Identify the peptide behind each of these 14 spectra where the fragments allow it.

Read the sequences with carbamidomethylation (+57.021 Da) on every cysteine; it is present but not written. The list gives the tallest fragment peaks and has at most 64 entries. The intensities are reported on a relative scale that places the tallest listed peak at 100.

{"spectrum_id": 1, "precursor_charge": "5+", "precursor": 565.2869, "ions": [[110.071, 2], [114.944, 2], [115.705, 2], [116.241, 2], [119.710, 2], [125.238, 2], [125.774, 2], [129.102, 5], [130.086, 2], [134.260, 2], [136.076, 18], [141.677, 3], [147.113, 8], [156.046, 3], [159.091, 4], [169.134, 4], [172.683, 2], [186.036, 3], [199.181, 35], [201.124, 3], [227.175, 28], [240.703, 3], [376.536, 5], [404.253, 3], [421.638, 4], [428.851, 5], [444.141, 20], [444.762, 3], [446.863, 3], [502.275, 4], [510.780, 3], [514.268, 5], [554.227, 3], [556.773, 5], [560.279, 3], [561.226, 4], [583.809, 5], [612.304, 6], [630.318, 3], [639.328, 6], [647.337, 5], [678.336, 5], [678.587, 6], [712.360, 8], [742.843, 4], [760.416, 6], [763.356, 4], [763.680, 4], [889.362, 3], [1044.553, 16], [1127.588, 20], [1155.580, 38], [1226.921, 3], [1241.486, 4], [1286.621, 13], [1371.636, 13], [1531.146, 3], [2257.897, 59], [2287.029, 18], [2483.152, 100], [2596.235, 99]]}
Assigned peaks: no assignments
Leading candidate: not identified

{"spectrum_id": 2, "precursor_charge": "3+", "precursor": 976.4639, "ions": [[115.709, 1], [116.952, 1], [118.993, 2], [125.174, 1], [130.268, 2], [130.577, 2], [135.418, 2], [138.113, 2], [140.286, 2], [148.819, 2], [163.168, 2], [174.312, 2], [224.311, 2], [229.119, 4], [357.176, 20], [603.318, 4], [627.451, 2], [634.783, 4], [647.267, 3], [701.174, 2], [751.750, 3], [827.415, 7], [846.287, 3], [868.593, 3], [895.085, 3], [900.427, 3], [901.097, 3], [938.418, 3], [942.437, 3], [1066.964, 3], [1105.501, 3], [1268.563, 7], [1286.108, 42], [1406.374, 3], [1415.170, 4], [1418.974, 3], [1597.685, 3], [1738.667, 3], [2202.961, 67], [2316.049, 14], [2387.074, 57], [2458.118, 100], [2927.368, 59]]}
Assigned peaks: y5 603.318, y7 827.415, y8 942.437, y9 1105.501, y10 1268.563, y10++ 634.783, y18 2202.961, y19 2316.049, y20 2387.074, y21 2458.118, y22++ 1286.108, y23+++ 900.427, b2 229.119, b3 357.176, precursor 2927.368
Leading candidate: VEQIAAIAQELNELDYYDSHNVNTR with a sodium ion in place of a proton (+21.982 Da); the site is not settled (prob. 40%); alternatively another sequence or form (prob. 60%)

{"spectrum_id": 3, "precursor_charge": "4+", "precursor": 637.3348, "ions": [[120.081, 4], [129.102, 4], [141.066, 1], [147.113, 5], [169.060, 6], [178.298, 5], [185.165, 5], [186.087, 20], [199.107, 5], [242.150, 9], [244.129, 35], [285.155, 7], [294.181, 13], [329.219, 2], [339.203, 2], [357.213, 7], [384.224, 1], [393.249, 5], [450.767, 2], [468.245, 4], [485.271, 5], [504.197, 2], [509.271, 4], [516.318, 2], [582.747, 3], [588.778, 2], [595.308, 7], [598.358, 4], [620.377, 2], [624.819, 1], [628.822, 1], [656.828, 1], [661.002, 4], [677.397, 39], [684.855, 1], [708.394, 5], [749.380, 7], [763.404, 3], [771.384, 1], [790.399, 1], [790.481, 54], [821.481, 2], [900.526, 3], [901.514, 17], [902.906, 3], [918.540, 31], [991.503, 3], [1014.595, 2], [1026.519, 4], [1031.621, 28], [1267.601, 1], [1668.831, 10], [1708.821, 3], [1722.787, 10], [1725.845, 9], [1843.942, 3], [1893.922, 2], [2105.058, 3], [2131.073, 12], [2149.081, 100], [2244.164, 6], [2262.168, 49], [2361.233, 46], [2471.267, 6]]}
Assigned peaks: y1 147.113, y5 595.308, y6 708.394, y7 821.481, y16 1843.942, y17+++ 661.002, y18++ 1026.519, y19 2149.081, y20 2262.168, y21 2361.233, b2 186.087, b3 285.155, b16 1725.845, y1-H2O 129.102, y19-H2O 2131.073, y22-H2O 2471.267, b2-NH3 169.060, b15-NH3++ 790.399, b16-NH3 1708.821
Leading candidate: GQVLPAHTLLNTVDVELIYEGVK with a calcium ion in place of two protons (+37.947 Da) (unlocalised) (prob. 90%)

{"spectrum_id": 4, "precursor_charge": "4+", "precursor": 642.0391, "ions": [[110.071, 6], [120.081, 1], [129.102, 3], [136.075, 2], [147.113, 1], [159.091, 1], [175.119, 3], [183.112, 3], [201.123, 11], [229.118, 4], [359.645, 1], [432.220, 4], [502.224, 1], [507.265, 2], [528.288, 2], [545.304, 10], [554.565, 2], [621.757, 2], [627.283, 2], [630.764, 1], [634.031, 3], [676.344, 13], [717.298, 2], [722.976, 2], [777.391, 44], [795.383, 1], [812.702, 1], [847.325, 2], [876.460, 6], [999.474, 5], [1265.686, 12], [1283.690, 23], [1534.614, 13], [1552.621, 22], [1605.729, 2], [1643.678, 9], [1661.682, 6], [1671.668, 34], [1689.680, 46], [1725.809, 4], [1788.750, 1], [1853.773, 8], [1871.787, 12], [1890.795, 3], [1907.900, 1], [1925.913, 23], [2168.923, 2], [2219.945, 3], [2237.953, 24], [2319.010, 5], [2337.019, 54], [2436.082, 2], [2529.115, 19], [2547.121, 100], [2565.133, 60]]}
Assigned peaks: y1 175.119, y3 432.220, y4 545.304, y5 676.344, y6 777.391, y7 876.460, y8++ 507.265, y13 1605.729, y18+++ 722.976, y19 2237.953, y20 2337.019, y21 2436.082, y21+++ 812.702, b2 229.118, b8 847.325, b12++ 630.764, b14 1552.621, b15 1689.680, b16 1788.750, y19-H2O 2219.945, y20-H2O 2319.010, b12-H2O++ 621.757, b14-H2O 1534.614, b15-H2O 1671.668, b17-H2O 1871.787, a2 201.123, a15 1661.682, precursor 2565.133, imm H 110.071, imm Y 136.075
Leading candidate: EVVAGSHELGQDYEHVTMLQER, carrying a calcium ion in place of two protons (+37.947 Da) at an undetermined site (prob. 90%)

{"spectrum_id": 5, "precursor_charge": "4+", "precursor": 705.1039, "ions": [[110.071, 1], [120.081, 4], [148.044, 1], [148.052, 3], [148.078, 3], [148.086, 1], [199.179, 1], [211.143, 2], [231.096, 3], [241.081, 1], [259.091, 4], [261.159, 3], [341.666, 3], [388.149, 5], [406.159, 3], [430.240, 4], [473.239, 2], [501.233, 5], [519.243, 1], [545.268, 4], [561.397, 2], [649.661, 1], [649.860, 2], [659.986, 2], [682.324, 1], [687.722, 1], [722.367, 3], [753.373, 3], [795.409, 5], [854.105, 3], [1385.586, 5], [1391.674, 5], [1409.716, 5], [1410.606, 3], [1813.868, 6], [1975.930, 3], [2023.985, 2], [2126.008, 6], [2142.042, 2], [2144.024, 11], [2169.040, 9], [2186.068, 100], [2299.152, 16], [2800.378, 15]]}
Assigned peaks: y4 430.240, y5 545.268, y6 682.324, y6++ 341.666, y7 795.409, y17 1975.930, y19 2186.068, y20 2299.152, b2 259.091, b3 406.159, b4 519.243, y19-NH3 2169.040, b2-H2O 241.081, b3-H2O 388.149, b4-H2O 501.233, a2 231.096, int IP 211.143, int FL 261.159, imm H 110.071, imm F 120.081
Leading candidate: EEFLIPIYHQVAVQFADLHDTPGR with a sodium ion in place of a proton (+21.982 Da); the site is not settled (prob. 40%); alternatively another sequence or form (prob. 60%)

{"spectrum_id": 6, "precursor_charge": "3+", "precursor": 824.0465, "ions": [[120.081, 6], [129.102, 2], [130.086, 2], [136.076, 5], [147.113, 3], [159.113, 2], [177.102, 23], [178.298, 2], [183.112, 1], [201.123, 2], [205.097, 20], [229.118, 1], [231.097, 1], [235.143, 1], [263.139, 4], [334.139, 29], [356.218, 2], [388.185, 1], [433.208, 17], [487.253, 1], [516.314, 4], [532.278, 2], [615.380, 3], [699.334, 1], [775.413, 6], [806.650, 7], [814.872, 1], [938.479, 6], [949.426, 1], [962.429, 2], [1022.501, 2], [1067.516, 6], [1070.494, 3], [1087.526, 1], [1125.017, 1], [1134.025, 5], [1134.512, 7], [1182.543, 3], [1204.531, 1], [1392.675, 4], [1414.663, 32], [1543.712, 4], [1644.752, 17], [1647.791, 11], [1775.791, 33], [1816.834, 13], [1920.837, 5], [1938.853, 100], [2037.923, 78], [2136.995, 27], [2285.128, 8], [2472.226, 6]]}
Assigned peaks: y1 147.113, y4 516.314, y5 615.380, y6 775.413, y7 938.479, y8 1067.516, y9 1204.531, y11 1414.663, y12 1543.712, y13 1644.752, y14 1775.791, y15 1938.853, y16 2037.923, y17 2136.995, b2 205.097, b3 334.139, b4 433.208, b5 532.278, y1-H2O 129.102, y1-NH3 130.086, y15-H2O 1920.837, y18-NH3++ 1125.017, a2 177.102, int EV-CO 201.123, int EV 229.118, int TE 231.097, int VY-CO 235.143, int VY 263.139, imm F 120.081, imm Y 136.076
Leading candidate: GFEVVYMTEPIDEYCVQQLK with a sodium ion in place of a proton (+21.982 Da) (unlocalised) (prob. 90%)

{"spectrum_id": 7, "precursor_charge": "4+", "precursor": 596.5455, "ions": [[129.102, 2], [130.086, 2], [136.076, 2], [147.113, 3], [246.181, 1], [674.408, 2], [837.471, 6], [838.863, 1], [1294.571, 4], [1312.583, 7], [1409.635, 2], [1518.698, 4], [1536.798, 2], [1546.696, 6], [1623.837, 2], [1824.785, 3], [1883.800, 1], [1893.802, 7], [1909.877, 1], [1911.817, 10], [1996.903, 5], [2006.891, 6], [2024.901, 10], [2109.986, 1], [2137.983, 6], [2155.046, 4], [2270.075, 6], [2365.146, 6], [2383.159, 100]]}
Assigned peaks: no assignments
Leading candidate: unassigned

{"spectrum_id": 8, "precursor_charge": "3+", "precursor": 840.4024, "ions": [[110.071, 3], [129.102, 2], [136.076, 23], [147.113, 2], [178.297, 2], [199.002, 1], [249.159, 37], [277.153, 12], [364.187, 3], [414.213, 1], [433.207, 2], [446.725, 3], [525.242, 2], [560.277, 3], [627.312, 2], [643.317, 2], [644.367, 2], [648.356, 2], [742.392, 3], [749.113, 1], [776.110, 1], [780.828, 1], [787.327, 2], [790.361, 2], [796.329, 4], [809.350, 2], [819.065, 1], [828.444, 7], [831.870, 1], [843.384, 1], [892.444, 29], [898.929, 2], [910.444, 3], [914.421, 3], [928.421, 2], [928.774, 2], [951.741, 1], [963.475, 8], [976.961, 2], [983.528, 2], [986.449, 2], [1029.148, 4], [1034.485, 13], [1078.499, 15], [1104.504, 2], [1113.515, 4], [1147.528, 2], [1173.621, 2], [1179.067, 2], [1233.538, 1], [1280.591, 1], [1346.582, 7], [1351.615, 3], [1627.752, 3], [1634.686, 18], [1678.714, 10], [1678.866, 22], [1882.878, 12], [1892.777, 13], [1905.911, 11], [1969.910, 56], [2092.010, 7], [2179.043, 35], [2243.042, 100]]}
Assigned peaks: y1 147.113, y6 648.356, y8 892.444, y8++ 446.725, y9 963.475, y11 1173.621, y18 1882.878, y19 1969.910, y21++ 1078.499, y22 2243.042, b2 277.153, b3 364.187, b13 1346.582, b16 1627.752, y1-H2O 129.102, y8-CH4SO 828.444, y19-CH4SO 1905.911, y21-CH4SO 2092.010, y22-CH4SO 2179.043, y22-NH3++ 1113.515, b4-H2O 433.207, a2 249.159, precursor-CH4SO+++ 819.065, int PLAPM[Oxidation]T 627.312, imm Y 136.076
Leading candidate: YLSSVSSQETQGGPLAPM[Oxidation]TGTIEK, carrying a sodium ion in place of a proton (+21.982 Da) at an undetermined site (prob. 40%); alternatively another sequence or form (prob. 60%)

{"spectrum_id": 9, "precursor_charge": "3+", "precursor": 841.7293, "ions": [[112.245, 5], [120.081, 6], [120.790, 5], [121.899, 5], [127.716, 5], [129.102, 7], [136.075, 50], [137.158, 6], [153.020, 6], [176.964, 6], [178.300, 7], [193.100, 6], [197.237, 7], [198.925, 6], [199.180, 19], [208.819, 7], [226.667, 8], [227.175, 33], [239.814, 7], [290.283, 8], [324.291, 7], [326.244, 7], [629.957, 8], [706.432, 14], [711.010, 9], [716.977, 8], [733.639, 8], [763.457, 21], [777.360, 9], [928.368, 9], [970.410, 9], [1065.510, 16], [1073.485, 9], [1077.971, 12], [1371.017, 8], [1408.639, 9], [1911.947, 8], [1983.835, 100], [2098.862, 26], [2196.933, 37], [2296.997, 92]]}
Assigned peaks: no assignments
Leading candidate: none found

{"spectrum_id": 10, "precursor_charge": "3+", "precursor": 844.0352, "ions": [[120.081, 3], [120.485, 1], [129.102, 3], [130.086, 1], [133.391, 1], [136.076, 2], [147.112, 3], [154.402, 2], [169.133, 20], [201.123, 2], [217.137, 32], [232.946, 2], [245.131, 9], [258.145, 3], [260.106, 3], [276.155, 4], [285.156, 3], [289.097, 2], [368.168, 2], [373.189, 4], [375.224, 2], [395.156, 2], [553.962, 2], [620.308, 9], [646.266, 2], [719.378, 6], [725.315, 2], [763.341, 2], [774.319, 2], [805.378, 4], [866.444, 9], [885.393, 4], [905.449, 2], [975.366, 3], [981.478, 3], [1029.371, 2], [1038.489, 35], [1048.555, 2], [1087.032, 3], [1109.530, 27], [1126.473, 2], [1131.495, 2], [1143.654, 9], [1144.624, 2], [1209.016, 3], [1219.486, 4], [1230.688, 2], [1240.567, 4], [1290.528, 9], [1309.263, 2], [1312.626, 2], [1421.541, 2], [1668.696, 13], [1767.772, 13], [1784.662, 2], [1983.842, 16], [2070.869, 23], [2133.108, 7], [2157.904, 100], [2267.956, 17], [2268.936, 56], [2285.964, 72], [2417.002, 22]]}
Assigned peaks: y1 147.112, y2 276.155, y3 375.224, y5 620.308, y6 719.378, y7 866.444, y8 981.478, y9 1038.489, y10 1109.530, y11 1240.567, y15 1668.696, y16 1767.772, y18 1983.842, y19 2070.869, y20 2157.904, y21 2285.964, y22 2417.002, y22++ 1209.016, b2 245.131, b3 373.189, b11 1219.486, b12 1290.528, y1-H2O 129.102, y1-NH3 130.086, y2-H2O 258.145, y21-H2O 2267.956, y21-NH3 2268.936, a2 217.137, int MQ 260.106, imm F 120.081, imm Y 136.076
Leading candidate: IMQSSSEVGYDAMAGDFVNMVEK plus a sodium ion in place of a proton (+21.982 Da), site not determined (prob. 90%)

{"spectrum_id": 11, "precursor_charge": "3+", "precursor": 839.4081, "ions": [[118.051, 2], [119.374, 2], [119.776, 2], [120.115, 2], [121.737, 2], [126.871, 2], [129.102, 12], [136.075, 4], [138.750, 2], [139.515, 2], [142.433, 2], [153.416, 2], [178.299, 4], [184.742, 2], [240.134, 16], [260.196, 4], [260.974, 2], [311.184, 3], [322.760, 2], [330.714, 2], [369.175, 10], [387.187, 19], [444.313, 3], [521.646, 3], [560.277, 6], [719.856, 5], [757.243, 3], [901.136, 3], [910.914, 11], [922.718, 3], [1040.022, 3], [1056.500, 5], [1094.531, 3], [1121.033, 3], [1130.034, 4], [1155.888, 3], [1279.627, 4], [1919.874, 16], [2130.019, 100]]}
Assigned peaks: y2 260.196, y4 444.313, y13++ 719.856, y17++ 910.914, y18 1919.874, y20 2130.019, y21++ 1130.034, b3 387.187, y1-H2O 129.102, y20-H2O++ 1056.500, y21-H2O++ 1121.033, b2-H2O 240.134, b3-H2O 369.175, imm Y 136.075
Leading candidate: EKEPIVGSTDYGKDEDSAEALLK + a sodium ion in place of a proton (+21.982 Da) (site open) (prob. 40%); alternatively another sequence or form (prob. 60%)

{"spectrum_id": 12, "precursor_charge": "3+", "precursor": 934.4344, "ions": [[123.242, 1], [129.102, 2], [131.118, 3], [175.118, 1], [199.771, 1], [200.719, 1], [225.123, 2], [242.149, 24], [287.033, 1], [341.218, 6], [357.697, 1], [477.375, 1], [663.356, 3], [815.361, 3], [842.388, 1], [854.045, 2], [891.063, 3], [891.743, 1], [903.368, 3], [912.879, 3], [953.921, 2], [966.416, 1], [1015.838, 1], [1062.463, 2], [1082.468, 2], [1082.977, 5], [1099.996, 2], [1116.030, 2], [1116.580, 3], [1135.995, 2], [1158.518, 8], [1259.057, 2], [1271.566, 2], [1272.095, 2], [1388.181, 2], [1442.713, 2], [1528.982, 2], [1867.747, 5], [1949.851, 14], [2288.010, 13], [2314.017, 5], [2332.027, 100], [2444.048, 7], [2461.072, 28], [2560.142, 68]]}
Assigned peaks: y1 175.118, y6 663.356, y18 1949.851, y20++ 1082.468, y22 2332.027, y23 2461.072, y24 2560.142, b2 242.149, b3 341.218, y18-H2O++ 966.416, y22-H2O 2314.017, y23-NH3 2444.048, y24-H2O++ 1271.566, b2-NH3 225.123
Leading candidate: LQVEPAVDTSGVQCYGPGIEGQGVFR, carrying a calcium ion in place of two protons (+37.947 Da) at an undetermined site (prob. 40%); alternatively another sequence or form (prob. 60%)

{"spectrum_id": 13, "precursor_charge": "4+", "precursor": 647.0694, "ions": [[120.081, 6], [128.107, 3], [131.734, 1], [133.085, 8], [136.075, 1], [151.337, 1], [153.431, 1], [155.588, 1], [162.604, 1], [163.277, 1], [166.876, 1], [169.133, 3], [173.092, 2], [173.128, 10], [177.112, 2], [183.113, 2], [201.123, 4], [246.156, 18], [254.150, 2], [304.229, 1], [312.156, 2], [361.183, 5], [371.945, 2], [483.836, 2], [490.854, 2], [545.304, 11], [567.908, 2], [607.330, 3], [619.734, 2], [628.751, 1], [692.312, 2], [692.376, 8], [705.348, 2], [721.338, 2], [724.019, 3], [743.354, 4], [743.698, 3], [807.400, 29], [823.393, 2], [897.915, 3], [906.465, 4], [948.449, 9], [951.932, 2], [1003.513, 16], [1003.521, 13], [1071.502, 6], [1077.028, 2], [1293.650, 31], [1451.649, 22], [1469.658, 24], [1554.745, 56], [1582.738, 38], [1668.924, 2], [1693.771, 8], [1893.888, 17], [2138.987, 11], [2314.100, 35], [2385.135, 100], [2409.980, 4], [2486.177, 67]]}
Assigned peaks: no assignments
Leading candidate: no confident match

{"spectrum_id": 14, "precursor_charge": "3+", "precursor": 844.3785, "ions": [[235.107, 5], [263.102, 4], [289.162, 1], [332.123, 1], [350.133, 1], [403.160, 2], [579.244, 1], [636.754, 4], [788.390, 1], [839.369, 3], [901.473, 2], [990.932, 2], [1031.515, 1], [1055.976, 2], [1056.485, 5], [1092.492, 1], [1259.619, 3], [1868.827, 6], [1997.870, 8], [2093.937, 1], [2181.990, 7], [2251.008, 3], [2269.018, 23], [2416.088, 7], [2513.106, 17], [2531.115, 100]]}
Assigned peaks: y2 289.162, y6 788.390, y7 901.473, y10 1259.619, y15 1868.827, y16 1997.870, y17++ 1055.976, y18 2181.990, y19 2269.018, y20 2416.088, b2 263.102, b3 350.133, y16-NH3++ 990.932, y17-NH3 2093.937, y19-H2O 2251.008, b3-H2O 332.123, b4-H2O 403.160, a2 235.107, precursor 2531.115
Leading candidate: DFSALESQLQDTQELLQEENR plus a calcium ion in place of two protons (+37.947 Da), site not determined (prob. 90%)

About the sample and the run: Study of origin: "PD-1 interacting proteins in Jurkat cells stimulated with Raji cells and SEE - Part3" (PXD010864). The sample analysed here came from Homo sapiens. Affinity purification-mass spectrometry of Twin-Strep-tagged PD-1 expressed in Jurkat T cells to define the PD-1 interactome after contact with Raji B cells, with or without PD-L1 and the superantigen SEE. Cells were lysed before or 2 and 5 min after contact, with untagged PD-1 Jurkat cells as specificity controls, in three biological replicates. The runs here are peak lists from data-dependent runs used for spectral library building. Enzyme used for proteolysis: trypsin. Recorded on Orbitrap Fusion Lumos. Fragment peaks have been charge-reduced to 1+ wherever their charge could be determined.